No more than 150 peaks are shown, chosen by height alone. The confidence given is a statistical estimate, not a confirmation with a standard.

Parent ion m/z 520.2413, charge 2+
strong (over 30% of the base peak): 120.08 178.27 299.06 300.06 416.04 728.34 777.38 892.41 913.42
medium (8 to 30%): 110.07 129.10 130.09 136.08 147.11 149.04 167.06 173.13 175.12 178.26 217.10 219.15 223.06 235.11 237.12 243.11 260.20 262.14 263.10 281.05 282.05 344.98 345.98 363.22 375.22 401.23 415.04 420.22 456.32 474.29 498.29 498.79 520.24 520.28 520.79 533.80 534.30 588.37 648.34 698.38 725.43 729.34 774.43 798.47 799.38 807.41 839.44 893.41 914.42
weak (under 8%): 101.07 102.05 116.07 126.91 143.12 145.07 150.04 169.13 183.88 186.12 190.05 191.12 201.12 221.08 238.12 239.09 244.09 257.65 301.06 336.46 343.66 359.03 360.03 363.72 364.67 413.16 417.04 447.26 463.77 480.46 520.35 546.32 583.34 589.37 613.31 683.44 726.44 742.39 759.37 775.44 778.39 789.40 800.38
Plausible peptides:
* FDEC(+71.04)VLDK, probable
PTMs: propionamide on C4
Elemental formula: C45H70N10O16S
Theoretical neutral mass: 1038.4692 Da
Error: -1.1 ppm
Cleavages seen: 7 of 7
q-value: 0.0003
Order not fixed by the main ion series: none
Marked peaks: 102.05 [Imm-E], 120.08 [Imm-F], 129.10 [y1-H2O], 130.09 [y1-NH3], 147.11 [y1], 235.11 [a2], 262.14 [y2], 263.10 [b2], 375.22 [y3], 474.29 [y4], 520.24 [prec++], 648.34 [y5], 759.37 [y6-H2O], 777.38 [y6], 778.39 [y6 iso1], 892.41 [y7], 893.41 [y7 iso1]

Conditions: Proteolytic enzyme: trypsin. The instrument in this experiment was Orbitrap Fusion Lumos; ions were fragmented by HCD.